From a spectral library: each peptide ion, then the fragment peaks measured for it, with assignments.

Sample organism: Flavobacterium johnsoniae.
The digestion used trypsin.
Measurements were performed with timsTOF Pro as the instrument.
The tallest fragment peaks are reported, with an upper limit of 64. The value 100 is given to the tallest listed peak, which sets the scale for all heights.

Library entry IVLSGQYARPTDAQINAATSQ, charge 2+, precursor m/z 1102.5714
335.154 1 y3
407.192 2
477.225 1 y5
591.270 9 y6
598.358 2 b6
704.361 4 y7
751.899 1
833.461 1
903.449 2 y9
930.473 1
939.942 1 y18++
940.449 2 y18++ isotope
990.572 1
996.496 2 y19++
1020.533 4 b20-H2O++
1093.560 9 p-H2O++
1217.581 1
1443.728 1 y14
1500.766 3 b14
1797.942 5
1852.965 2 b18-NH3
1869.983 6 b18
1953.003 5 b19-H2O
1971.038 7 b19
1975.094 6
2022.046 2
2168.097 4
2186.108 24
2204.134 100 p
Conf.: confident, 99%

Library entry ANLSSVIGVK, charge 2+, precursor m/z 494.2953
216.096 4
254.142 5
255.153 3
285.134 4
297.151 4
299.172 4 b3
303.200 8 y3
318.143 4
323.168 4
341.182 19
351.168 3
357.215 4 internal-SVIG
362.182 6
367.159 4
396.229 5
398.283 4
401.758 4 y8++
404.247 4
412.214 6
416.287 16 y4
420.186 8
422.188 4
425.206 4
433.250 5
438.195 3
442.245 4
449.769 4 y9-H2O++
462.270 4
463.722 4
466.755 4
472.334 3
473.770 4
476.774 5
478.224 4
485.286 4 p-H2O++
487.217 5
489.302 3
490.491 5
498.250 4
508.250 4
509.268 3
515.347 8
515.359 11 y5
525.237 6
532.288 11
561.249 5
580.293 6
602.386 40 y6
608.332 4
625.333 4
636.378 4
689.397 4
689.420 100 y7
696.379 4
696.400 3
699.437 6
707.377 5
728.396 3
740.433 4
799.266 3
802.499 24
802.502 15 y8
810.488 4
901.522 4
Conf.: confident, 99%

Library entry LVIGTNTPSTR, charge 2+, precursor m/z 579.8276
222.082 2
244.162 1
259.142 3 y2-NH3
289.183 2
314.204 3
327.243 2
357.140 2
368.189 1
371.191 3
374.171 2
379.693 7 y7-H2O++
388.700 2 y7++
406.226 2
408.203 4 y8-H2O++
442.228 2
442.731 3
450.240 2
452.224 2
456.247 2
460.253 25 y4
461.233 3
462.255 3
466.249 5
466.303 2 b5-H2O
469.240 4
470.220 2
484.320 2 b5
487.252 2
506.267 2
523.285 2 y10++
561.295 13 y5
562.311 2
562.815 2
570.826 6 p-H2O++
574.779 1
585.312 3
640.315 1
653.396 2
659.319 3
675.345 12 y6
732.355 3
758.371 1 y7-H2O
759.358 6 y7-NH3
776.363 2
776.392 13 y7
790.396 2
798.390 3
804.400 1
815.378 2
815.407 8 y8-H2O
817.385 5
833.411 73 y8
838.845 1
844.380 2
903.462 2
910.475 5
928.488 9 y9-H2O
928.491 21
929.466 7 y9-NH3
929.490 13
946.497 100 y9
947.981 2
957.458 1
1045.562 2 y10
Conf.: confident, 99%

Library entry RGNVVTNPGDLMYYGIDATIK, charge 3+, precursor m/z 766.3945
260.196 13 y2
261.129 10
270.109 15 internal-PGD
316.116 9
334.171 10
349.153 11
357.158 13
357.176 14 internal-GIDA
384.189 8
414.273 12 y4-H2O
427.177 10
427.236 13 b4
441.220 8
455.179 9
490.205 15
497.233 7 b10-NH3++
498.236 8
501.178 8
505.756 45 b10++
518.205 9
526.301 17 b5
526.320 17
548.307 10
553.306 9
562.294 49 b11++
577.797 11
579.797 14
627.355 40 b6
628.275 8
638.285 9
661.394 9
662.351 9
665.387 9
667.292 11
682.401 11
713.854 12
717.413 56 y7
719.394 13
741.397 77 b7
741.438 13
744.403 14
757.320 11
761.055 11
761.391 19
768.337 8
779.416 8
796.337 9
854.420 43
863.458 9 y8-NH3
880.479 100 y8
893.381 8
898.449 16
938.527 8
973.493 9
1001.491 38
1010.503 64 b10
1011.491 20
1043.548 22 y9
1044.532 67
1045.549 9
1123.584 38 b11
1174.576 12 y10
1175.632 10
1556.746 45 y14
Conf.: confident, 99%

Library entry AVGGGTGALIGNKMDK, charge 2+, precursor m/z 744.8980
198.087 3
342.176 4 b5
355.171 5
376.180 5
393.184 9 y3
394.494 5
412.255 3
415.228 3
425.214 9 b6-H2O
456.220 3
475.250 3
486.267 7 y9-H2O++
496.248 3
497.247 6
514.258 3
521.277 3 y4
523.789 3 y10++
524.797 4
527.292 3
544.299 4
553.273 10 b8-H2O
567.283 3
571.284 3 b8
599.340 3
618.281 3 y5-NH3
628.319 4
632.334 5
636.302 3
636.318 4
651.340 15 y14-NH3++
656.394 4
660.305 5
666.360 11 b9-H2O
672.353 3
677.332 4
683.406 4
684.366 6 b9
692.341 35 y6
694.328 9
709.406 3
709.886 3
713.875 5
727.874 9
730.787 3
735.894 4 p-H2O++
737.403 4
779.438 3 b10-H2O
785.444 3
788.416 3
805.420 16 y7
805.443 4
918.511 6 y8
922.510 3
950.494 3 b12-H2O
989.539 13 y9
1046.565 5 y10
1047.569 6 y10 isotope
1116.562 4
1147.612 3 y11
1172.562 6
1204.629 3 y12
1227.656 4 b14
1318.677 100 y14
1489.788 93
Conf.: confident, 99%